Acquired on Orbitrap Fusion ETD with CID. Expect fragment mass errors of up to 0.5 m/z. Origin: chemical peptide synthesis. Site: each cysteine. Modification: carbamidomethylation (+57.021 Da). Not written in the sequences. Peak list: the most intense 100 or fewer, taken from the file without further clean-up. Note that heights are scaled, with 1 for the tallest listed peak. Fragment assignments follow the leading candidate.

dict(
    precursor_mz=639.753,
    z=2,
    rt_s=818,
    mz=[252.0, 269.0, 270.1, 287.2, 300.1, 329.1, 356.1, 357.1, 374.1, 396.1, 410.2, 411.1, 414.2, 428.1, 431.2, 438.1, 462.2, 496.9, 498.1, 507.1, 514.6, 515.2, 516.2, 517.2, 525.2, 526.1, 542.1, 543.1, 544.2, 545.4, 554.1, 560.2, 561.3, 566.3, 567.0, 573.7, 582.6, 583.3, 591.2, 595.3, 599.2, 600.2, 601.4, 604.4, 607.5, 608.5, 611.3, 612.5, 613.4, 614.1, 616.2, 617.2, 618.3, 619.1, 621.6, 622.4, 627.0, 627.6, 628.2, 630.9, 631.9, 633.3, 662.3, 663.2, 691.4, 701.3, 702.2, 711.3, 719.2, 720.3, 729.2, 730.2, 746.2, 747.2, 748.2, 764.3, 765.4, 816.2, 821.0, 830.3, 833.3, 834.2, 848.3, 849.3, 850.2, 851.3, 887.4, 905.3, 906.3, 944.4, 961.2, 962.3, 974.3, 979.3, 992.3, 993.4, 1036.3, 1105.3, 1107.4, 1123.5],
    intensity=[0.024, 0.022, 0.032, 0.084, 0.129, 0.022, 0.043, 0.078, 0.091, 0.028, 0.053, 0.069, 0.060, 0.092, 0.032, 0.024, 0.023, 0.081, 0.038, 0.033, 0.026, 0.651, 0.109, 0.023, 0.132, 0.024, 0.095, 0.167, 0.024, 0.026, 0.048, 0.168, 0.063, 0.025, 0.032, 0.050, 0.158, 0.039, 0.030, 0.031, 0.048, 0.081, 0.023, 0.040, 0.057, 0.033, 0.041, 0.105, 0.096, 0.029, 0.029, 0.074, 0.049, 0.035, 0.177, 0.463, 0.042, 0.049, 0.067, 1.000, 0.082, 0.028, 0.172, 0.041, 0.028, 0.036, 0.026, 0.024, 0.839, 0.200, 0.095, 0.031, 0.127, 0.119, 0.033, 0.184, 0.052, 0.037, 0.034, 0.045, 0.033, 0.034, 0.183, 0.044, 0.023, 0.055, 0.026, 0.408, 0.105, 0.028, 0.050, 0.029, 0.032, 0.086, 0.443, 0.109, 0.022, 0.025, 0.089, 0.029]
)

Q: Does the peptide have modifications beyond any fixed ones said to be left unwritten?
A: Modifications to report: none.

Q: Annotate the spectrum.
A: y3 +GSH (300.1), y4 +Q (428.1), y5 +S (515.2), y6 +F (662.3), y7 +G (719.2), y8 +E (848.3), y9 +G (905.3), y10 +S (992.3), y10++ (496.9), y11 +D (1107.4), b3 +NGD (287.2), b4 +S (374.1), b5 +G (431.2), b6 +E (560.2), b7 +G (617.2), b8 +F (764.3), b9 +S (851.3), b10 +Q (979.3), b11 +G (1036.3), b12 +S (1123.5), y4-H2O (410.2), y4-NH3 (411.1), y7-H2O (701.3), y9-H2O (887.4), y10-H2O (974.3), b3-H2O (269.0), b3-NH3 (270.1), b4-H2O (356.1), b4-NH3 (357.1), b5-NH3 (414.2), b6-H2O (542.1), b6-NH3 (543.1), b7-H2O (599.2), b7-NH3 (600.2), b8-H2O (746.2), b9-H2O (833.3), b12-H2O (1105.3), parent-H2O++ (630.9), y5 13C (516.2), b6-NH3 13C (544.2), b6 13C (561.3), y6 13C (663.2), y7 13C (720.3), b8 13C (765.4), y8 13C (849.3), y9 13C (906.3), y10 13C (993.4)

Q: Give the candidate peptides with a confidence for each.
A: NGDSGEGFSQGSH
Certainty: 99%
Competing matches: none found

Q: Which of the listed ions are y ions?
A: y3, y4, y5, y6, y7, y8, y9, y10 and y11.